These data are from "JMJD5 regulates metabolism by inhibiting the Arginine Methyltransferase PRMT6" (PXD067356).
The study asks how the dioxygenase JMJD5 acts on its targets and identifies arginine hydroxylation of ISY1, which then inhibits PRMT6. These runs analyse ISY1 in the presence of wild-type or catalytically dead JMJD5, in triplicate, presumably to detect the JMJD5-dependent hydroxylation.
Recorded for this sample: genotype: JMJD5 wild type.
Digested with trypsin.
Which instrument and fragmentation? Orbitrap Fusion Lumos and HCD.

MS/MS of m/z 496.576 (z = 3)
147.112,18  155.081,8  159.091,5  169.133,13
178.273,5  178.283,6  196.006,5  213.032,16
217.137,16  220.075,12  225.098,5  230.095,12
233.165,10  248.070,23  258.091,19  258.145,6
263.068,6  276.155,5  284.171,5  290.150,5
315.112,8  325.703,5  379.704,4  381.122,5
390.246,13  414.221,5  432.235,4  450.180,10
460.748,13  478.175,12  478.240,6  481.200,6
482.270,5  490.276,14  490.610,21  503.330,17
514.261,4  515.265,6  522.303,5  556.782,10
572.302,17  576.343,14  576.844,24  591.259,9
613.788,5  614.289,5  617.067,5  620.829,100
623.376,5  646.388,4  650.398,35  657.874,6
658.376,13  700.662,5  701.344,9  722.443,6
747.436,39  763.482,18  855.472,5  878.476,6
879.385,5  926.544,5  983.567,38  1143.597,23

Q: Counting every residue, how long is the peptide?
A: Residue count: 12.

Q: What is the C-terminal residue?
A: That is lysine (K).

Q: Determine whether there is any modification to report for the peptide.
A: Yes, the peptide is modified: carbamidomethylation on C2 and carbamidomethylation on C4.

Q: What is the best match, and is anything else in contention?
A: SC(cam)PC(cam)GYIFISRK - 0.99

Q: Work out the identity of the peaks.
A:
y1: 147.112
a2: 220.075
internal C(cam)P-28: 230.095
b2: 248.070
internal C(cam)P: 258.091
internal PC(cam)G: 315.112
y5^2: 325.703
internal C(cam)GY: 381.122
y3: 390.246
y10^3: 414.221
internal PC(cam)GY: 478.175
y4: 503.330
y9^2: 572.302
internal PC(cam)GYI: 591.259
y10^2: 620.829
y5: 650.398
y6: 763.482
y7: 926.544
y8: 983.567
y9: 1143.597